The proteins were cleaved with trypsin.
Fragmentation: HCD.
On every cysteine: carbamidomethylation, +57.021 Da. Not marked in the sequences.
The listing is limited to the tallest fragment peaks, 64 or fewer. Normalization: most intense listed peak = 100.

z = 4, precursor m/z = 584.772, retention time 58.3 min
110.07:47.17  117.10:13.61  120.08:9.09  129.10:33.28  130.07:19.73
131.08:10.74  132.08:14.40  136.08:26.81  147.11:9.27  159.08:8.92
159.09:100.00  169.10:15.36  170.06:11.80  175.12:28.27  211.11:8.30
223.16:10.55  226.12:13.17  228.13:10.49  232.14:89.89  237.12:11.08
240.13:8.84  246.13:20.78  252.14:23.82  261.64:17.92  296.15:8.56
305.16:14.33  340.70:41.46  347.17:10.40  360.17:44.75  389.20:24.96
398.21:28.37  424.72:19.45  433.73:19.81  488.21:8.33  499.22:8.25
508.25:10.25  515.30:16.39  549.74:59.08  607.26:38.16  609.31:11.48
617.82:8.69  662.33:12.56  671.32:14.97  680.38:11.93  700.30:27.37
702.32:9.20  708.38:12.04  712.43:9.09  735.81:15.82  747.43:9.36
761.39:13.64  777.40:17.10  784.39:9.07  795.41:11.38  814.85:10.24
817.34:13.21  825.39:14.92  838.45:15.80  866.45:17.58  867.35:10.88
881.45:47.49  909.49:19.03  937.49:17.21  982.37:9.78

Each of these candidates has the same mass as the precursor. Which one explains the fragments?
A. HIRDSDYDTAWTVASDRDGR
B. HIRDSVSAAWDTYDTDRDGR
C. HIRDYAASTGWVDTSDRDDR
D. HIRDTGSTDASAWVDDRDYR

B

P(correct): 99%
Ion assignments: y1 175.12, y2 232.14, y3 347.17, y4^2 252.14, y6^2 360.17, y8^2 499.22, y9^2 549.74, y10^2 607.26, y11^2 700.30, y12^2 735.81, y14^2 814.85, b4^2 261.64, b5 609.31, b5^2 305.16, b6 708.38, b7 795.41, b7^2 398.21, b8 866.45, b8^2 433.73, b9 937.49, b18^3 702.32, y7-NH3 817.34, b5-H2O^2 296.15, b7-H2O 777.40, b7-H2O^2 389.20, b8-H2O^2 424.72, a2 223.16, a6 680.38, a8 838.45, a9 909.49, int(SA-CO) 131.08, int(SA) 159.08, int(DTDR) 488.21, imm H 110.07, imm Y 136.08, imm W 159.09